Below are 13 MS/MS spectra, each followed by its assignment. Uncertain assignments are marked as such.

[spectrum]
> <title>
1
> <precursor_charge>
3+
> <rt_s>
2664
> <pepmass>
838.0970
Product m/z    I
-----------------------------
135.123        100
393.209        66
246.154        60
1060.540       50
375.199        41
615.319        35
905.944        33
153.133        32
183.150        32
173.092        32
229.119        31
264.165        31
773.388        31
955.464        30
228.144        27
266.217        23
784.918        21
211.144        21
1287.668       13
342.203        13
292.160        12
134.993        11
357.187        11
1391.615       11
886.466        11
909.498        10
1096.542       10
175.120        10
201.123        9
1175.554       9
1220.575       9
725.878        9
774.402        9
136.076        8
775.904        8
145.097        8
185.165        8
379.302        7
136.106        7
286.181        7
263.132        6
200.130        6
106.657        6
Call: EK(+6)EPIVGSTDYGK(+6)DEDSAEALLK(+6) (prob. 90%)
Elemental formula: C89[13C]18H172N26O42
Protein match: Spectrin alpha chain, non-erythrocytic 1 (Sptan1, P16546)
Interpreted peaks: 135.123 is y1-H2O; 136.076 is Imm-Y; 136.106 is y1-NH3; 153.133 is y1; 183.150 is int PI-CO; 211.144 is int PI; 246.154 is b2-H2O; 264.165 is b2; 266.217 is y2; 375.199 is b3-H2O; 379.302 is y3; 393.209 is b3; 725.878 is y13++; 905.944 is y17++; 955.464 is y18++; 1060.540 is y20++; 1096.542 is y10; 1287.668 is y12

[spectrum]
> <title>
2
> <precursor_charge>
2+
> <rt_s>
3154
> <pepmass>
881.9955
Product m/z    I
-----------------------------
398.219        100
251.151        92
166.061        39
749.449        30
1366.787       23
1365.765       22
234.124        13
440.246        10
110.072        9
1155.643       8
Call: IHFPLATYAPVISAEK(+6) (prob. 90%)
Elemental formula: C78[13C]6H129N19O22
Interpreted peaks: 110.072 is Imm-H; 251.151 is b2; 398.219 is b3; 440.246 is y4; 749.449 is y7; 1155.643 is y11; 1365.765 is y13

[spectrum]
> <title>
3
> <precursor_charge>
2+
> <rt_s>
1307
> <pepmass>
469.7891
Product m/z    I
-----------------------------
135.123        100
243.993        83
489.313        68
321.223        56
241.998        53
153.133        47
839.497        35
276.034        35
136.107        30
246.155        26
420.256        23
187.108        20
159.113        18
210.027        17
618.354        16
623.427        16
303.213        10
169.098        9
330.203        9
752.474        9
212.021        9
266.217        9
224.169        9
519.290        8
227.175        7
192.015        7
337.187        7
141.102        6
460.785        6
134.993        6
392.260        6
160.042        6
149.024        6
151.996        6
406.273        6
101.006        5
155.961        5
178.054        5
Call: VSEK(+6)PAPAK(+6) (prob. 99%)
Elemental formula: C29[13C]12H71N11O13
Protein match: DNA topoisomerase 2-alpha (Top2a, Q01320)
Interpreted peaks: 135.123 is y1-H2O; 136.107 is y1-NH3; 153.133 is y1; 159.113 is a2; 169.098 is b2-H2O; 187.108 is b2; 224.169 is y2; 303.213 is y3-H2O; 321.223 is y3; 337.187 is int PAPA; 392.260 is y4; 420.256 is y8++; 460.785 is precursor-H2O++; 489.313 is y5; 618.354 is b6; 623.427 is y6; 752.474 is y7; 839.497 is y8

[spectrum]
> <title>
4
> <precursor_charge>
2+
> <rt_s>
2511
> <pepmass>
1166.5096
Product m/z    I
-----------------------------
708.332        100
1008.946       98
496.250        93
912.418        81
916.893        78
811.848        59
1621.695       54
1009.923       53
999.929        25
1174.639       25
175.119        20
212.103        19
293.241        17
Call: LSDPSPNPTGSDHN(deam)GFPDSSFR (prob. 85%)
Elemental formula: C99H142N28O38
Protein match: Methylcytosine dioxygenase TET1 (Tet1, Q3URK3)
Interpreted peaks: 175.119 is y1; 212.103 is int PN; 496.250 is y4; 708.332 is y6; 912.418 is y8; 916.893 is y17++; 999.929 is y19-H2O++; 1008.946 is y19++; 1621.695 is y15

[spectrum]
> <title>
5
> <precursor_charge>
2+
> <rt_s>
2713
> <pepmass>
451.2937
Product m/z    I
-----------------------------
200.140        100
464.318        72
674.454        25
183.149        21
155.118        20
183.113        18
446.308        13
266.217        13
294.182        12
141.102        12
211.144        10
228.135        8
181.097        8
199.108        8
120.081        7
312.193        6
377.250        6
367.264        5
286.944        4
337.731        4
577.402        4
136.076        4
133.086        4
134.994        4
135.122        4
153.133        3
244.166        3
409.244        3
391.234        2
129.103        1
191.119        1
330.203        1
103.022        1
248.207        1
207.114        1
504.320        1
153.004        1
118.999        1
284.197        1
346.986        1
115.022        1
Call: NIPIPTLK(+6) (prob. 99%)
Elemental formula: C36[13C]6H74N10O11
Interpreted peaks: 135.122 is y1-H2O; 153.133 is y1; 181.097 is int PT-H2O; 183.149 is int IP-CO; 199.108 is int PT; 200.140 is a2; 211.144 is int IP; 228.135 is b2; 248.207 is y2-H2O; 266.217 is y2; 294.182 is int IPT-H2O; 312.193 is int IPT; 337.731 is y6++; 367.264 is y3; 409.244 is int PIPT; 446.308 is y4-H2O; 464.318 is y4; 577.402 is y5; 674.454 is y6

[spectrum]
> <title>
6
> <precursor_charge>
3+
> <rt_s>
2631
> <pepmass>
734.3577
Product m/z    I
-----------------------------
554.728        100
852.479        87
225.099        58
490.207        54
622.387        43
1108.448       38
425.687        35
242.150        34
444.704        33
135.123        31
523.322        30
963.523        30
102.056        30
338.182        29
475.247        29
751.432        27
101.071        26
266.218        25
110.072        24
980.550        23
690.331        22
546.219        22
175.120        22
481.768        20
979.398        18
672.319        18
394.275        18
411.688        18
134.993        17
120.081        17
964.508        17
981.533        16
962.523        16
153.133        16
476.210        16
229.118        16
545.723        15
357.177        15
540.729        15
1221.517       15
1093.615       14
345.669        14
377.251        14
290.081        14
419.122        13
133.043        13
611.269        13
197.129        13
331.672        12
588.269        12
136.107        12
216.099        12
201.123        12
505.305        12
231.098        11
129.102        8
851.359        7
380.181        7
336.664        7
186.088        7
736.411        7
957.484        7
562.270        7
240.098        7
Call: SHIHSQC(cam)EELQTEVEQLK(+6) (prob. 99%)
Elemental formula: C85[13C]6H147N27O34S
Protein match: MORC family CW-type zinc finger protein 3 (Morc3, F7BJB9)
Interpreted peaks: 101.071 is Imm-Q; 102.056 is Imm-E; 110.072 is Imm-H; 133.043 is Imm-C(cam); 135.123 is y1-H2O; 136.107 is y1-NH3; 153.133 is y1; 216.099 is int SQ; 225.099 is b2; 229.118 is b4-H2O++; 231.098 is int TE; 242.150 is int LQ; 266.218 is y2; 290.081 is int C(cam)E; 336.664 is b6-H2O++; 338.182 is b3; 345.669 is b6++; 357.177 is int VEQ; 377.251 is y3-NH3; 394.275 is y3; 419.122 is int C(cam)EE; 425.687 is b7++; 475.247 is b4; 481.768 is y8-H2O++; 490.207 is b8++; 505.305 is y4-H2O; 523.322 is y4; 545.723 is b9-H2O++; 546.219 is b9-NH3++; 554.728 is b9++; 562.270 is b5; 611.269 is b10++; 622.387 is y5; 672.319 is b6-H2O; 690.331 is b6; 751.432 is y6; 852.479 is y7; 962.523 is y8-H2O; 963.523 is y8-NH3; 979.398 is b8; 980.550 is y8; 1093.615 is y9; 1108.448 is b9; 1221.517 is b10

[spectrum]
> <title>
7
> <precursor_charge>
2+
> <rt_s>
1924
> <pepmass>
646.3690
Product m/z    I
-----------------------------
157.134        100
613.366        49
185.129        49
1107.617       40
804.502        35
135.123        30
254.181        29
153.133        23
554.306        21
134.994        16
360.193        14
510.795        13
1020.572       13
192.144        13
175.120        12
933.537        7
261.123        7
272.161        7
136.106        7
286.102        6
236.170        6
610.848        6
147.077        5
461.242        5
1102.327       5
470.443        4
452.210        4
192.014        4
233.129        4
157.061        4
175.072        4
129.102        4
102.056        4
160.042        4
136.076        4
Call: ALSSEGK(+6)PYVTK(+6) (prob. 99%)
Elemental formula: C45[13C]12H94N14O19
Protein match: Spectrin alpha chain, non-erythrocytic 1 (Sptan1, P16546)
Interpreted peaks: 102.056 is Imm-E; 135.123 is y1-H2O; 136.076 is Imm-Y; 136.106 is y1-NH3; 147.077 is int SS-CO; 153.133 is y1; 157.061 is int SS-H2O; 157.134 is a2; 175.072 is int SS; 185.129 is b2; 192.144 is int GK(+6); 233.129 is int PY-CO; 236.170 is y2-H2O; 254.181 is y2; 261.123 is int PY; 272.161 is b3; 360.193 is int PYV; 461.242 is b9-H2O++; 510.795 is y9++; 554.306 is y10++; 610.848 is y11++; 613.366 is y5; 804.502 is y7; 933.537 is y8; 1020.572 is y9; 1107.617 is y10

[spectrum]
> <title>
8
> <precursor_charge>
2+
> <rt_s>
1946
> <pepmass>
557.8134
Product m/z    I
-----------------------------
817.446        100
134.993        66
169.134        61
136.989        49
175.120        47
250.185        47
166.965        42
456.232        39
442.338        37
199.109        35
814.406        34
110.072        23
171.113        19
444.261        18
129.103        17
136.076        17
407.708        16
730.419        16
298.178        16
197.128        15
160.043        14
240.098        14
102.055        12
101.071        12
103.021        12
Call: TPVSITEHPK(+6) (prob. 60%)
Interpreted peaks: 102.055 is Imm-E; 110.072 is Imm-H; 171.113 is a2; 199.109 is b2; 250.185 is y2; 298.178 is b3; 730.419 is y6; 817.446 is y7

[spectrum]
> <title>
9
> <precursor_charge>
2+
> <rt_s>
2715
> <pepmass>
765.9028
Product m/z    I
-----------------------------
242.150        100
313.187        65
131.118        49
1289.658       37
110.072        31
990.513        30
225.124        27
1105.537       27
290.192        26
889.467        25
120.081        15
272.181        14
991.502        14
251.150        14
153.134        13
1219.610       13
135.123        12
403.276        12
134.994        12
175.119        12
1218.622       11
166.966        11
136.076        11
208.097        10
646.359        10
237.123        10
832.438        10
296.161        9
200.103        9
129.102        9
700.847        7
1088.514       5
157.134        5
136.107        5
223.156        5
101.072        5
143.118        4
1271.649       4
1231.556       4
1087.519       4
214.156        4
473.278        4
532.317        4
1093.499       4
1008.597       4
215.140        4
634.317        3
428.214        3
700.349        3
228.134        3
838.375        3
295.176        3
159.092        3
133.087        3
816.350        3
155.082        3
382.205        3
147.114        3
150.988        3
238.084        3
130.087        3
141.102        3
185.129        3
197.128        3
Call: LQALDTGWNELHK(+6) (prob. 99%)
Elemental formula: C62[13C]6H105N19O21
Protein match: Spectrin beta chain, non-erythrocytic 1 (Sptbn1, Q62261)
Interpreted peaks: 101.072 is Imm-Q; 110.072 is Imm-H; 135.123 is y1-H2O; 136.107 is y1-NH3; 153.134 is y1; 157.134 is int AL-CO; 159.092 is Imm-W; 185.129 is int AL; 200.103 is int QA; 214.156 is a2; 223.156 is int LH-CO; 225.124 is b2-NH3; 242.150 is b2; 251.150 is int LH; 272.181 is y2-H2O; 290.192 is y2; 295.176 is b3-H2O; 296.161 is b3-NH3; 313.187 is b3; 403.276 is y3; 428.214 is int QALD; 532.317 is y4; 646.359 is y5; 700.349 is y12-H2O++; 700.847 is y12-NH3++; 832.438 is y6; 889.467 is y7; 990.513 is y8; 1087.519 is y9-H2O; 1088.514 is y9-NH3; 1105.537 is y9; 1218.622 is y10; 1271.649 is y11-H2O; 1289.658 is y11

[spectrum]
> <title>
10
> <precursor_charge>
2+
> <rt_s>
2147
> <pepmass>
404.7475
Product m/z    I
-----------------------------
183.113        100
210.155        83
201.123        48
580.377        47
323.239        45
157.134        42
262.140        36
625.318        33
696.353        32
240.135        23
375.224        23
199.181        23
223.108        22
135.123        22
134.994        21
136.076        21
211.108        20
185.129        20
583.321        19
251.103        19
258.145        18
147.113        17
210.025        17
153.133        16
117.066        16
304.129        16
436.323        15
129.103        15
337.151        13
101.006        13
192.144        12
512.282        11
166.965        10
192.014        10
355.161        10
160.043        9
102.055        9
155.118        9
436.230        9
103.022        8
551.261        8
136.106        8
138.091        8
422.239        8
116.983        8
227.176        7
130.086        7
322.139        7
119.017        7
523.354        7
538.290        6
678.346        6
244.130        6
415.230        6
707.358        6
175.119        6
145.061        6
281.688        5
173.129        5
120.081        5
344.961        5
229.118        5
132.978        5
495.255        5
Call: EVGSIIGK(+6) (prob. 99%)
Elemental formula: C29[13C]6H63N9O12
Interpreted peaks: 102.055 is a1; 135.123 is y1-H2O; 136.106 is y1-NH3; 153.133 is y1; 192.144 is y2-H2O; 201.123 is a2; 210.155 is y2; 211.108 is b2-H2O; 229.118 is b2; 244.130 is int VGS; 258.145 is a3; 281.688 is y6-H2O++; 323.239 is y3; 355.161 is b4-H2O; 436.323 is y4; 523.354 is y5; 580.377 is y6

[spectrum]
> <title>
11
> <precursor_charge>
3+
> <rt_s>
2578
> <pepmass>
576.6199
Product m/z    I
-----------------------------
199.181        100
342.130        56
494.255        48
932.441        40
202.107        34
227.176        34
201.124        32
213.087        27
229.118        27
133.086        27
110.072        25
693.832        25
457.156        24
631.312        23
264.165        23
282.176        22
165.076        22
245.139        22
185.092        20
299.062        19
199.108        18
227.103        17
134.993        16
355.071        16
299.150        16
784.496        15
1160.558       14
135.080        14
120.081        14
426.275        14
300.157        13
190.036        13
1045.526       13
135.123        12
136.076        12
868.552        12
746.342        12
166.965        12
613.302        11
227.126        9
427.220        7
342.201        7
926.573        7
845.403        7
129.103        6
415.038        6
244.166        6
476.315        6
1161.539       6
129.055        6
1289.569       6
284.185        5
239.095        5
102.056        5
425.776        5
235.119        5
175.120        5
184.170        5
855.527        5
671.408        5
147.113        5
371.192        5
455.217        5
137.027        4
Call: LLDPEDISVDHPDEK(+6) (prob. 99%)
Elemental formula: C68[13C]6H116N18O29
Protein match: Spectrin beta chain, non-erythrocytic 1 (Sptbn1, Q62261)
Interpreted peaks: 102.056 is Imm-E; 110.072 is Imm-H; 135.123 is y1-H2O; 199.108 is y3++; 199.181 is a2; 227.176 is b2; 264.165 is y2-H2O; 282.176 is y2; 342.130 is int DPE; 342.201 is b3; 455.217 is int LDPE; 457.156 is int DPED; 494.255 is y4; 613.302 is y5-H2O; 631.312 is y5; 693.832 is y12++; 746.342 is y6; 845.403 is y7; 932.441 is y8; 1045.526 is y9; 1160.558 is y10

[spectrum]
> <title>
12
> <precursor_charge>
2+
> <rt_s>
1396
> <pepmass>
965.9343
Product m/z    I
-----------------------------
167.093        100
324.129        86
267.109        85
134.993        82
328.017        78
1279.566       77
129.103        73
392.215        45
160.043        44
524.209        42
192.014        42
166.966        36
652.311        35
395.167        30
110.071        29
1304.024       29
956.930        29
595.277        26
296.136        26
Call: (cam)-HEAEKPETSENTETSGK (prob. 20%); alternatively H(cam)EAEKPETSENTETSGK (prob. 10%); alternatively HE(cam)AEKPETSENTETSGK (prob. 5%)
These differ only in where the modification sits.
Interpreted peaks under the best match: 110.071 is Imm-H; 129.103 is y1-H2O; 167.093 is a1; 296.136 is a2; 324.129 is b2; 392.215 is y4; 395.167 is b3; 524.209 is b4; 652.311 is b5; 956.930 is precursor-H2O++; 1279.566 is y12

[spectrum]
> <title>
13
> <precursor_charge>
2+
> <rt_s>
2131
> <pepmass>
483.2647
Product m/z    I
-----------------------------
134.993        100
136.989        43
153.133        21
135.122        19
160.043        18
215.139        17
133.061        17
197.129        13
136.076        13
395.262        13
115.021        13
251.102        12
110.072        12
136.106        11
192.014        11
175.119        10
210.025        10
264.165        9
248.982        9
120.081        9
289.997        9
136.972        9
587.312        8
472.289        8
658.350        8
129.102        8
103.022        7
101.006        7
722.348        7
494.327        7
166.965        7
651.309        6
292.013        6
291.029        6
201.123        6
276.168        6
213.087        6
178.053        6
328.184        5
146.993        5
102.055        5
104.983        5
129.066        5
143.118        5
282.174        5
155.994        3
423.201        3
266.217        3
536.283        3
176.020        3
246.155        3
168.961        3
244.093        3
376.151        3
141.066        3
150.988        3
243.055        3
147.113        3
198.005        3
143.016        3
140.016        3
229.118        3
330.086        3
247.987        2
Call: DQDLVIEK(+6) (prob. 80%)
Interpreted peaks: 102.055 is Imm-E; 135.122 is y1-H2O; 136.106 is y1-NH3; 153.133 is y1; 244.093 is b2; 264.165 is y2-H2O; 282.174 is y2; 395.262 is y3; 494.327 is y4

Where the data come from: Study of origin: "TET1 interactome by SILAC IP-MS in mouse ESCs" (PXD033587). Derived from Mus musculus. The study asks whether TET1 has catalytic activity-independent functions at bivalent genes in mouse embryonic stem cells by mapping its protein interactome. FLAG-tagged TET1 immunoprecipitates were compared with empty-vector immunoprecipitates by SILAC, in two label-swapped biological replicates. The protease used was trypsin. Instrument: LTQ Orbitrap Velos, HCD.